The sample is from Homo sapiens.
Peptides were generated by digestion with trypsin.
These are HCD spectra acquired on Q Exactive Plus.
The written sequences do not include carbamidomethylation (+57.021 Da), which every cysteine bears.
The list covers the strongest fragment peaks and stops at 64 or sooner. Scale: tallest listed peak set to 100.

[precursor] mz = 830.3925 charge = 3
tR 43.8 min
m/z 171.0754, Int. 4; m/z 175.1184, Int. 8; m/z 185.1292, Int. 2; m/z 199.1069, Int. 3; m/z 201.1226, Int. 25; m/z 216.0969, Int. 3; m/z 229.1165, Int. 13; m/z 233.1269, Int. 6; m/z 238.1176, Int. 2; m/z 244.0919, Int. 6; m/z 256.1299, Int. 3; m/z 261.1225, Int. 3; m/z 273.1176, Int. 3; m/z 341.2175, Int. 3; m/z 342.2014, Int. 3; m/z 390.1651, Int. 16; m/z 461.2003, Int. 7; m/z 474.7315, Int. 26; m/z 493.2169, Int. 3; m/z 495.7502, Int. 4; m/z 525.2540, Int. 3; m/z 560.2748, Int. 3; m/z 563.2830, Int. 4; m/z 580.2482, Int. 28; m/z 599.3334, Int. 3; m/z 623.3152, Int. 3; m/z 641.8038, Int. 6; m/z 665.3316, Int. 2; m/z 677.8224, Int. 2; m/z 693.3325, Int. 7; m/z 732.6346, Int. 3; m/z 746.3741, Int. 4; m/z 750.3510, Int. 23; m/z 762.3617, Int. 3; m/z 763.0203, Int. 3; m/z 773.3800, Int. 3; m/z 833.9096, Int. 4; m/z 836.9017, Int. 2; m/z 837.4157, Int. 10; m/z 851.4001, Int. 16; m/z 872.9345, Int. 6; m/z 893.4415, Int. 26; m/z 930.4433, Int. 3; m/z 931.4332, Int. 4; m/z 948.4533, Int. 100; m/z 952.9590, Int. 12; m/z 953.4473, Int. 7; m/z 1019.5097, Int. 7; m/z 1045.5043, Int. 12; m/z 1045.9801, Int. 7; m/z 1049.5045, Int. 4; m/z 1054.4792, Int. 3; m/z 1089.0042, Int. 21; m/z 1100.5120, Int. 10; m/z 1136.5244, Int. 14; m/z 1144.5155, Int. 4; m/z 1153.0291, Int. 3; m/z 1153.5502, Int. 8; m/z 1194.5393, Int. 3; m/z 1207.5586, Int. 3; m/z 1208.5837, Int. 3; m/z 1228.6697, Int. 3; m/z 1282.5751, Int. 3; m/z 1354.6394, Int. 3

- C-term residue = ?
  R, that is, arginine.

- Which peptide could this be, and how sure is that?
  {"DILKEM(+15.99)FPYEASTPTGISASCR": "99%"}

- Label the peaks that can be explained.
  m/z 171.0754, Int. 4 n/a; m/z 175.1184, Int. 8 y1+; m/z 185.1292, Int. 2 n/a; m/z 199.1069, Int. 3 internal-TP; m/z 201.1226, Int. 25 a2+; m/z 216.0969, Int. 3 n/a; m/z 229.1165, Int. 13 b2+; m/z 233.1269, Int. 6 internal-PY-CO; m/z 238.1176, Int. 2 internal-PTG-H2O; m/z 244.0919, Int. 6 n/a; m/z 256.1299, Int. 3 internal-PTG; m/z 261.1225, Int. 3 internal-PY; m/z 273.1176, Int. 3 n/a; m/z 341.2175, Int. 3 n/a; m/z 342.2014, Int. 3 b3+; m/z 390.1651, Int. 16 internal-PYE; m/z 461.2003, Int. 7 internal-PYEA; m/z 474.7315, Int. 26 y9++; m/z 493.2169, Int. 3 y4+; m/z 495.7502, Int. 4 b8++; m/z 525.2540, Int. 3 y10++; m/z 560.2748, Int. 3 n/a; m/z 563.2830, Int. 4 n/a; m/z 580.2482, Int. 28 y5+; m/z 599.3334, Int. 3 b5+; m/z 623.3152, Int. 3 n/a; m/z 641.8038, Int. 6 b10++; m/z 665.3316, Int. 2 n/a; m/z 677.8224, Int. 2 n/a; m/z 693.3325, Int. 7 y6+; m/z 732.6346, Int. 3 n/a; m/z 746.3741, Int. 4 b6+; m/z 750.3510, Int. 23 y7+; m/z 762.3617, Int. 3 b13-H2O++; m/z 763.0203, Int. 3 n/a; m/z 773.3800, Int. 3 n/a; m/z 833.9096, Int. 4 n/a; m/z 836.9017, Int. 2 n/a; m/z 837.4157, Int. 10 n/a; m/z 851.4001, Int. 16 y8+; m/z 872.9345, Int. 6 n/a; m/z 893.4415, Int. 26 b7+; m/z 930.4433, Int. 3 y9-H2O+; m/z 931.4332, Int. 4 y9-NH3+; m/z 948.4533, Int. 100 y9+; m/z 952.9590, Int. 12 n/a; m/z 953.4473, Int. 7 n/a; m/z 1019.5097, Int. 7 n/a; m/z 1045.5043, Int. 12 n/a; m/z 1045.9801, Int. 7 n/a; m/z 1049.5045, Int. 4 y10+; m/z 1054.4792, Int. 3 n/a; m/z 1089.0042, Int. 21 n/a; m/z 1100.5120, Int. 10 n/a; m/z 1136.5244, Int. 14 y11+; m/z 1144.5155, Int. 4 n/a; m/z 1153.0291, Int. 3 n/a; m/z 1153.5502, Int. 8 b9+; m/z 1194.5393, Int. 3 n/a; m/z 1207.5586, Int. 3 y12+; m/z 1208.5837, Int. 3 n/a; m/z 1228.6697, Int. 3 n/a; m/z 1282.5751, Int. 3 n/a; m/z 1354.6394, Int. 3 n/a

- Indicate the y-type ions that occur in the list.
  y1, y4, y5, y6, y7, y8, y9, y10, y11 and y12.

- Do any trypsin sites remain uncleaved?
  1: after K4.

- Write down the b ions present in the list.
  b2, b3, b5, b6, b7, b8, b9 and b10.